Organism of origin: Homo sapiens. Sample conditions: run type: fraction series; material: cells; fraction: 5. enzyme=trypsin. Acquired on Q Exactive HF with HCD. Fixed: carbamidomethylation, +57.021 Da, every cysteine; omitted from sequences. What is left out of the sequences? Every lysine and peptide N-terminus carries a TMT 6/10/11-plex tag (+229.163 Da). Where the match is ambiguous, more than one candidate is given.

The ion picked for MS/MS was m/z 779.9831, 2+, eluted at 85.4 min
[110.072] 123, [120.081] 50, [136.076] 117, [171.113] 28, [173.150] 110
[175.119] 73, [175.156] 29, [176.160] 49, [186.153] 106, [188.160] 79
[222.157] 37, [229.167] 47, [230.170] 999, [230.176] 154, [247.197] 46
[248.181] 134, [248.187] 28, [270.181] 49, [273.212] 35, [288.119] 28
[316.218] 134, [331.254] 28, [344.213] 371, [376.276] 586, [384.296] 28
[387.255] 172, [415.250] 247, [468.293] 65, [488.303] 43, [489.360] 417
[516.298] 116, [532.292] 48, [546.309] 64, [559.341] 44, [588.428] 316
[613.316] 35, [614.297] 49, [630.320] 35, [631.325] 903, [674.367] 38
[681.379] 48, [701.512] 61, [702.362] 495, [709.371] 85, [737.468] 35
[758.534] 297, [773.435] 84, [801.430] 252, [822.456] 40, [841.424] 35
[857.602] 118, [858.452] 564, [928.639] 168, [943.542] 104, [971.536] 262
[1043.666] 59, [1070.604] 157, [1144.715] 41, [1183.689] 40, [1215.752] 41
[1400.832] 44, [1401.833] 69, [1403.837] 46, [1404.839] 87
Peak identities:
internal-AV: 171.113
cleaved tag: 230.170
internal-VGI: 270.181
internal-ATD: 288.119
a1: 316.218
b1: 344.213
y1: 376.276
a2: 387.255
b2: 415.250
a3: 488.303
y2: 489.360
b3: 516.298
y3: 588.428
b4-H2O: 613.316
b4-NH3: 614.297
b4: 631.325
a5: 674.367
y4: 701.512
b5: 702.362
y5: 758.534
a6: 773.435
b6: 801.430
b7-NH3: 841.424
y6: 857.602
b7: 858.452
y7: 928.639
a8: 943.542
b8: 971.536
y8: 1043.666
b9: 1070.604
y9: 1144.715
b10: 1183.689
y10: 1215.752
Potential peptides:
1. NATDAVGIVLK, probability 99%
PTMs: only the fixed ones | Molecular formula: C64[13C]8H125N15[15N]2O20 | Precursor mass error: +1.3 ppm | Explained intensity: 79% | Bond coverage: 10 of 10 | Source protein: Small ribosomal subunit protein mS29 (DAP3, P51398) | Location: 235-245 | Taxon: Homo sapiens | Precursor neutral mass: 1557.952 Da | Order not shown by the fragments: none